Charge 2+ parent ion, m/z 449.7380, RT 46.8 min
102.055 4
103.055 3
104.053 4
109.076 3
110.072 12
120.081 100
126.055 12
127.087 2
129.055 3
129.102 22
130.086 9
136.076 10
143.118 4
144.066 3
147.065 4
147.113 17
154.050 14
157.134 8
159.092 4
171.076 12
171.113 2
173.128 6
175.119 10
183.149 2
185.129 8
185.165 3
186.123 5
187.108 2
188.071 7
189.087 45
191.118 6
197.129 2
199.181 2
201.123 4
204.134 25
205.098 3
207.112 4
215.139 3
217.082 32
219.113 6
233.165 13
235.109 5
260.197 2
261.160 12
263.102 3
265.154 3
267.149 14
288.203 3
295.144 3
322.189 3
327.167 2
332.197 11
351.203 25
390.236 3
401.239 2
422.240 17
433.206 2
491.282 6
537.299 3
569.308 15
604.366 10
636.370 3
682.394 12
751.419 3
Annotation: E immonium at 102.055, F immonium at 120.081, y1-H2O at 129.102, y1-NH3 at 130.086, y1 at 147.113, y2-H2O at 186.123, y2-NH3 at 187.108, a2 at 189.087, int(FA-CO) at 191.118, y2 at 204.134, int(FG) at 205.098, b2 at 217.082, int(FA) at 219.113, int(LF-CO) at 233.165, int(LF) at 261.160, int(LFA) at 332.197, y3 at 351.203, y4 at 422.240, y5 at 569.308, y6 at 682.394
Putative peptide: SELFAFGK (confidence 99%)
PTMs: none | Calculated mass: 897.4596 Da | Cleavages seen: 6 of 7 | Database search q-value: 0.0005 | Protein's organism: Drosophila melanogaster

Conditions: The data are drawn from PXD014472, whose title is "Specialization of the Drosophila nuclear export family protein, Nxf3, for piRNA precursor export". The sample analysed here came from Drosophila melanogaster. The digestion used trypsin. The fragmentation method was HCD, and the measurements were made on Q Exactive HF.